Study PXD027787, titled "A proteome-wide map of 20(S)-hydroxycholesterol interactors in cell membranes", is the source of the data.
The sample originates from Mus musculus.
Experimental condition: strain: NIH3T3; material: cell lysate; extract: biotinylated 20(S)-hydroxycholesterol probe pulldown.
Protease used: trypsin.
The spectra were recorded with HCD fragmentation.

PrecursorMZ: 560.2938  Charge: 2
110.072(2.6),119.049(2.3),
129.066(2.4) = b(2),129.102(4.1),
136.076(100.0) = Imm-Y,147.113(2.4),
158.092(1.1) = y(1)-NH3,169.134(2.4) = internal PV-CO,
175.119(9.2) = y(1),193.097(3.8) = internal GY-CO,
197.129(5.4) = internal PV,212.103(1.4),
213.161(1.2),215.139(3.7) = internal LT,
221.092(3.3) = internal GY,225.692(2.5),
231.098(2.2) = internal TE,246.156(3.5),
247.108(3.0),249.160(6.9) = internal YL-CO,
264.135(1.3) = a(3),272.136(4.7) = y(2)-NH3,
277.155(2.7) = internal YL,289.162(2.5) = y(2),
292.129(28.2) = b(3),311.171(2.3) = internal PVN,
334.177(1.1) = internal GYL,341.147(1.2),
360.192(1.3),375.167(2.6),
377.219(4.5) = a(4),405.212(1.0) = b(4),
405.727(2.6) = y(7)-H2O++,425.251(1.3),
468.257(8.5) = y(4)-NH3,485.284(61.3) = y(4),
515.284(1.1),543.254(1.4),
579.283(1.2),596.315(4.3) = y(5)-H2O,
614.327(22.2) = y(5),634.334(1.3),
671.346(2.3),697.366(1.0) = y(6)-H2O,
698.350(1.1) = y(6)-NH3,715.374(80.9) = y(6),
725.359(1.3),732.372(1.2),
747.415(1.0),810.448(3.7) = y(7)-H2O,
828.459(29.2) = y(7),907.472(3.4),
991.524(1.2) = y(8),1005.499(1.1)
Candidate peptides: {"AGYLTEPVNR": "99%"}
Mods: none
Theoretical neutral mass: 1118.5720 Da
Precursor mass error: +0.9 ppm
Matched intensity: 90%
Cleavages seen: 7 of 9
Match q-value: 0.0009
Measured neutral mass: 1118.573 Da
Order not shown by the fragments: A1-G2, P7-V8